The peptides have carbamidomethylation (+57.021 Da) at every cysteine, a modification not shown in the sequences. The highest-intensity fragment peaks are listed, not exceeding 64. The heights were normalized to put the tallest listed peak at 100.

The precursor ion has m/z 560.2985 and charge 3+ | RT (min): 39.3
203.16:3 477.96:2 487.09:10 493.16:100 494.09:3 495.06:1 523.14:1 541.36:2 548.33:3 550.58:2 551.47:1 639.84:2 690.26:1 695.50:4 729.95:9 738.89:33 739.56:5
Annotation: 738.89 y13^2 | 493.16 y13^3 | 203.16 b2 +SD | 548.33 b5 +PTF | 729.95 y13-H2O^2 | 487.09 y13-H2O^3
Proposed peptide: SDPTFSNFVKPAQLK
Reliability: 0.90
Formula: C77H119N19O23 | Calculated mass: 1677.8726 Da | Intensity explained: 87% | Cleavages seen: 2 of 14

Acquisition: Sample origin: Verticillium longisporum. Experimental condition: strain: Vl43; material: culture supernatant (exoproteome); medium: simulated xylem medium; time: 4 days in test medium after 4 days pre-culture. Proteolysis was carried out with trypsin. Fragment spectra were generated by CID and measured on LTQ Orbitrap Velos. Low-resolution MS/MS; allow 0.5 m/z on fragment masses.